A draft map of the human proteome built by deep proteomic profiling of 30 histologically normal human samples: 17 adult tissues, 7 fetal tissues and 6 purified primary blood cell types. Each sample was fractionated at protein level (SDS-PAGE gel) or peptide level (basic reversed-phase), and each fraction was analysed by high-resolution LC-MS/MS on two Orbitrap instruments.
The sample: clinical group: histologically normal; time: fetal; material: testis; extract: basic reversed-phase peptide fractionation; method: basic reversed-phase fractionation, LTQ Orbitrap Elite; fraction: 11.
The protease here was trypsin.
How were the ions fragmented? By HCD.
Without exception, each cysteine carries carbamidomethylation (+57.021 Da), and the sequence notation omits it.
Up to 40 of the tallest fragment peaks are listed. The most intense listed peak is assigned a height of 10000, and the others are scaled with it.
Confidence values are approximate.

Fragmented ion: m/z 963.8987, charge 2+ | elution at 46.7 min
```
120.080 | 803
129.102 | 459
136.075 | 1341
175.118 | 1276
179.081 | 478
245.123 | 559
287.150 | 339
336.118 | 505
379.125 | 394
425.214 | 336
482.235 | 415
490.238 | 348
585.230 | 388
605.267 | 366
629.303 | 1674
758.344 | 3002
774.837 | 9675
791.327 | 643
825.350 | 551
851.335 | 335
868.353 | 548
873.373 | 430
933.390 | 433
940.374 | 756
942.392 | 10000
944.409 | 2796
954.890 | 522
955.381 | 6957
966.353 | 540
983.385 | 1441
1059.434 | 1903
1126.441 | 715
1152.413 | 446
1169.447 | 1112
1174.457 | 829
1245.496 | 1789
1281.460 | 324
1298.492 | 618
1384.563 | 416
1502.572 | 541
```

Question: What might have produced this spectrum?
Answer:
* [Carbamyl]-YGDFRADDADEFGYSR (almost certain)

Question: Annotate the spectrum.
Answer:
120.080 → F immonium
136.075 → Y immonium
175.118 → y1
179.081 → a1
245.123 → y2-NH3
379.125 → b3
425.214 → y3
482.235 → y4
490.238 → int. DFRA
585.230 → b10²⁺
629.303 → y5
758.344 → y6
774.837 → y13²⁺
851.335 → b7-NH3
868.353 → b7
873.373 → y7
944.409 → y8
954.890 → precursor-H2O²⁺
955.381 → precursor-NH3²⁺
966.353 → b8-NH3
983.385 → b8
1059.434 → y9
1152.413 → b10-NH3
1169.447 → b10
1174.457 → y10
1245.496 → y11
1281.460 → b11-NH3
1298.492 → b11
1384.563 → y12-NH3
1502.572 → b13

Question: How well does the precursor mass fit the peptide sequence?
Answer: Calculation gives m/z 963.8981, hence an error of +0.6 ppm.

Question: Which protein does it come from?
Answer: Staphylococcal nuclease domain-containing protein 1 (SND1, Q7KZF4), residues 895 to 910.